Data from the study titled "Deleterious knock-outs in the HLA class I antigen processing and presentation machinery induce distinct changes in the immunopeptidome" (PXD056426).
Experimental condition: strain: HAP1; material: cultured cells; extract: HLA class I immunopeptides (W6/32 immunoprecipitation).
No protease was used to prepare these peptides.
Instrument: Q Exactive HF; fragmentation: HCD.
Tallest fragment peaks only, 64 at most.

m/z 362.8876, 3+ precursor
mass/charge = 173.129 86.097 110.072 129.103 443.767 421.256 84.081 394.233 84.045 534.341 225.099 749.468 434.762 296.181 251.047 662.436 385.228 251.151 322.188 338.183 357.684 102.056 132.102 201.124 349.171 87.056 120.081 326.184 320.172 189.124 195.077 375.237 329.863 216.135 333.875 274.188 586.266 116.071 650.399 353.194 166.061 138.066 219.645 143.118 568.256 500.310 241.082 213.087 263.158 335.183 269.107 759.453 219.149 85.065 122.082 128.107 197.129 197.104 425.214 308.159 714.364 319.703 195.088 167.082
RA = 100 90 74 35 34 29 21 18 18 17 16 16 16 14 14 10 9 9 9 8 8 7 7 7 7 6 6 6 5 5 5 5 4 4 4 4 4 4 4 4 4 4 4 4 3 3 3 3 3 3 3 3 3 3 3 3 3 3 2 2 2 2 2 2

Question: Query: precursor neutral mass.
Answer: The m/z less the proton mass (1.00728), all multiplied by 3, is 1085.641 Da.

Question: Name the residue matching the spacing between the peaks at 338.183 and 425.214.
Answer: A gap of 87.031 fits serine (S), residue mass 87.032.

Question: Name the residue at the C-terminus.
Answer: It is valine (V).

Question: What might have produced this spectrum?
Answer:
- SLHSKLFRV, 90%
- SLHSKFIRV, 10%
Another sequence also explains some of the peaks.

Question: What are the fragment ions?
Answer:
ion	m/z
a2	173.129
imm. L/I	86.097
imm. H	110.072
y7²⁺	443.767
y3	421.256
imm. K-NH3	84.081
y4	534.341
internal HS	225.099
y6	749.468
y7-H2O²⁺	434.762
y7³⁺	296.181
y5	662.436
internal LH	251.151
b3	338.183
b2	201.124
imm. F	120.081
b3-H2O	320.172
y6²⁺	375.237
internal SK	216.135
y8³⁺	333.875
y2	274.188
internal HSK	353.194
y8²⁺	500.310
internal HSK-H2O	335.183
internal HS-CO	197.104
b4	425.214